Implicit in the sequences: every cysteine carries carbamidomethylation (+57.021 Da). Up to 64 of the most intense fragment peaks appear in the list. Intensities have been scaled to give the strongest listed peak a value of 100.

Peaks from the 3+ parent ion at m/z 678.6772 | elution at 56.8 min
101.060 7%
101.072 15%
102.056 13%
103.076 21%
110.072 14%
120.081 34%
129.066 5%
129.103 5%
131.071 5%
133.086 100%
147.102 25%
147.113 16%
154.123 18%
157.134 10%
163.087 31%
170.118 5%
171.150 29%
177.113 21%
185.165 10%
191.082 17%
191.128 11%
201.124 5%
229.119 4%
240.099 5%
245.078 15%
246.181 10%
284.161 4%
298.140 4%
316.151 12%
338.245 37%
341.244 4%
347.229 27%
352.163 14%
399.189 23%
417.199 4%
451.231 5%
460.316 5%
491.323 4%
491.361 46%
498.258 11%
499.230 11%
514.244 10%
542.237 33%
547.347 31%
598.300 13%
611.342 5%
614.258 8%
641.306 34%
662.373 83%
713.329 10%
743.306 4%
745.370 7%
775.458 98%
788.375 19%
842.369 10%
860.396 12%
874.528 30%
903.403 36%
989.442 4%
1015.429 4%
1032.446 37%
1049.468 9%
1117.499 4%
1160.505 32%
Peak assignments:
147.113 → y1
246.181 → y2
347.229 → y3
460.316 → y4
547.347 → y5
662.373 → y6
775.458 → y7
874.528 → y8
191.082 → b1
542.237 → b4
641.306 → b5
788.375 → b6
903.403 → b7
1032.446 → b8
1160.505 → b9
129.103 → y1-H2O
163.087 → a1
514.244 → a4
201.124 → int SL
229.119 → int ID
245.078 → int DE
298.140 → int IDS-H2O
316.151 → int IDS
352.163 → int VDH
417.199 → int DSLT
451.231 → int VDHV
499.230 → int DHVF
101.072 → immonium Q
102.056 → immonium E
110.072 → immonium H
120.081 → immonium F
Leading candidate: (+43.01)-FVDHVFDEQVIDSLTVK
Posterior probability: 0.80
Other possibilities: none
Neutral mass: 2033.010 Da

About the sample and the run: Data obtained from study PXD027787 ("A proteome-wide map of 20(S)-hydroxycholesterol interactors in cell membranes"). Sample from Mus musculus. Experimental condition: strain: NIH3T3; material: cell lysate; extract: biotinylated 20(S)-hydroxycholesterol probe pulldown. Digestion was done with trypsin. MS2 fragmentation method: HCD.